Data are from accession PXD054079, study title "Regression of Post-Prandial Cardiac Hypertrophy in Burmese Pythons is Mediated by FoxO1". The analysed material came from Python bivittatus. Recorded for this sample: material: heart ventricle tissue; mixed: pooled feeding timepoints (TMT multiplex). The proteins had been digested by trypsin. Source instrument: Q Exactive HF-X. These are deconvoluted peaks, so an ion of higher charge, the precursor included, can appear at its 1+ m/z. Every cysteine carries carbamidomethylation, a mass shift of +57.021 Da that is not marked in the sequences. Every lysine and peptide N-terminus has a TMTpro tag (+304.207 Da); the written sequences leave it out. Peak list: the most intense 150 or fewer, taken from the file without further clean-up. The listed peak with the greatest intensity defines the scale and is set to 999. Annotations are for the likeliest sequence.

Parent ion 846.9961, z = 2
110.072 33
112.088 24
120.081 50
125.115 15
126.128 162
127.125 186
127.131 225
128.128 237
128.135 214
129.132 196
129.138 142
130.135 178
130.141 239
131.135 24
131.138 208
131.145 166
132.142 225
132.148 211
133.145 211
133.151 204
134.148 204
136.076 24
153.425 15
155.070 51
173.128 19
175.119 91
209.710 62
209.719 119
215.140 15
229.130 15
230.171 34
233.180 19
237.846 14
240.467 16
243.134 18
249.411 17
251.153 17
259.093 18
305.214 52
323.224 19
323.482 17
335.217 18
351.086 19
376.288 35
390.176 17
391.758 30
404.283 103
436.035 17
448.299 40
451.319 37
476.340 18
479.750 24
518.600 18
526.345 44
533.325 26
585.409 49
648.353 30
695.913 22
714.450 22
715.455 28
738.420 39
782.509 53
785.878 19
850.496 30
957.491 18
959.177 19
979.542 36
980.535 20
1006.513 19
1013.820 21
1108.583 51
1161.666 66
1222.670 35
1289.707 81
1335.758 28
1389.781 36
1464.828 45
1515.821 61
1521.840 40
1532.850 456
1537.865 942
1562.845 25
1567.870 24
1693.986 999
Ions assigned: 112.09 -> imm(R-NH3) | 120.08 -> imm(F) | 126.13 -> tag reporter | 127.13 -> tag reporter | 127.13 -> tag reporter | 128.13 -> tag reporter | 128.14 -> tag reporter | 129.13 -> tag reporter | 129.14 -> tag reporter | 130.14 -> tag reporter | 130.14 -> tag reporter | 131.14 -> tag reporter | 131.14 -> tag reporter | 131.15 -> tag reporter | 132.14 -> tag reporter | 132.15 -> tag reporter | 133.15 -> tag reporter | 133.15 -> tag reporter | 134.15 -> tag reporter | 175.12 -> y1 | 229.13 -> y2-NH3 | 305.21 -> intact tag | 376.29 -> a1 | 404.28 -> b1 | 533.33 -> b2 | 585.41 -> y5 | 714.45 -> y6 | 850.50 -> b5 | 979.54 -> b6 | 1108.58 -> b7 | 1289.71 -> y11
Matches:
  VEGFLEELLLAR: 0.90
Molecular formula: C72[13C]7H130N16[15N]2O22
Intensity explained: 50%
Bond coverage: 6 of 11
Source protein: Nesprin-1 isoform X2 (SYNE1, A0A9F5IQ97)
Neutral mass: 1691.978 Da
Residues whose order the peaks leave open: G3-L5, L8-A11